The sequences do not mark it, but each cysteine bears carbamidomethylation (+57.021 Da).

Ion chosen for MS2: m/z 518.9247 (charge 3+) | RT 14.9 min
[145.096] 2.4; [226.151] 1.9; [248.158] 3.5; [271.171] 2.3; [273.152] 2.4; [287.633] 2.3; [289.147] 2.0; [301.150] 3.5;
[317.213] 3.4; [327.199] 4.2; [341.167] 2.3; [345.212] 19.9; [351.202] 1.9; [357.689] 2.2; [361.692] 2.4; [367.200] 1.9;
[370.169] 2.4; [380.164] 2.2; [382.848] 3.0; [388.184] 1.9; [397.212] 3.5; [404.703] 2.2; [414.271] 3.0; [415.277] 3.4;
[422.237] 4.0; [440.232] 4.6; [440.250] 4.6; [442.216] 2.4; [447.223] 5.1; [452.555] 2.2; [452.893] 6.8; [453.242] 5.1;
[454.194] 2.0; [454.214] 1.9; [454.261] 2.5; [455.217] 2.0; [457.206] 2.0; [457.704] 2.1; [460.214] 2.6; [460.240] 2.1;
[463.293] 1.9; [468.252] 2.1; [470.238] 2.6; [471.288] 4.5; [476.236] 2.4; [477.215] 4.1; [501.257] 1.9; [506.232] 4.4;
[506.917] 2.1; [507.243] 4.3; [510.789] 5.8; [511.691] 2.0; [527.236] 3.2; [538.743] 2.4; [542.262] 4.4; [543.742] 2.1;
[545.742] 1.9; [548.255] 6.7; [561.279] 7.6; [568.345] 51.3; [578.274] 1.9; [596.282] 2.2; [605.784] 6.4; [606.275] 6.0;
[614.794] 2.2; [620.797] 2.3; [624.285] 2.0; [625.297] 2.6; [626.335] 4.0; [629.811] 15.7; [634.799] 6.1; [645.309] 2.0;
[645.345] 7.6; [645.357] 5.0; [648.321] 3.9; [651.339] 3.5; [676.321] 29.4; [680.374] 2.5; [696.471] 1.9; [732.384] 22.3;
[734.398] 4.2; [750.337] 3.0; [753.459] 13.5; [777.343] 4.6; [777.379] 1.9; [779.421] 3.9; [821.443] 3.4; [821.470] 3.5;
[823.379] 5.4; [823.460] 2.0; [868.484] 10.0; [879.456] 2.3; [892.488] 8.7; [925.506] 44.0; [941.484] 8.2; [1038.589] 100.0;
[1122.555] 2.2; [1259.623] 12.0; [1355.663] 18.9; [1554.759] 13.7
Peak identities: 248.158 -> y2 +TK, 345.212 -> y3 +P, 460.240 -> y4 +D, 645.357 -> y6 +GK, 732.384 -> y7 +S, 879.456 -> y8 +F, 440.232 -> y8++, 561.279 -> y12++, 629.811 -> y13++ +H, 1355.663 -> y14 +P, 476.236 -> y15+++ +A, 548.255 -> b7, 676.321 -> b9 +GA, 823.379 -> b10 +F, 605.784 -> b14++, 327.199 -> y3-H2O, 357.689 -> y7-H2O++, 620.797 -> y13-H2O++, 645.309 -> b15-H2O++, 648.321 -> a9, 1554.759 -> prec, 301.150 -> internal-GKD, 388.184 -> internal-SGKD, 477.215 -> internal-PHGGGA
Best match: GAAPHGGGAFSGKDPTK
Confidence: near certain, 99%
Modifications: none | Molecular formula: C67H103N21O22 | Error: -4.1 ppm | Matched intensity: 29% | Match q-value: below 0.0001 | Protein match: Methionine adenosyltransferase (metK, A0A0H3C5U2) | Protein's organism: Caulobacter vibrioides | Residues whose order the peaks leave open: G1-A2, G8-A9, G12-K13, T16-K17

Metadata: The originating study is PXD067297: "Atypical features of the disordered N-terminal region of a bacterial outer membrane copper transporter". Sample species: Caulobacter vibrioides NA1000. Recorded for this sample: strain: NA1000; medium: PYE. Protein digestion was performed with trypsin. Analysis was carried out on timsTOF Pro.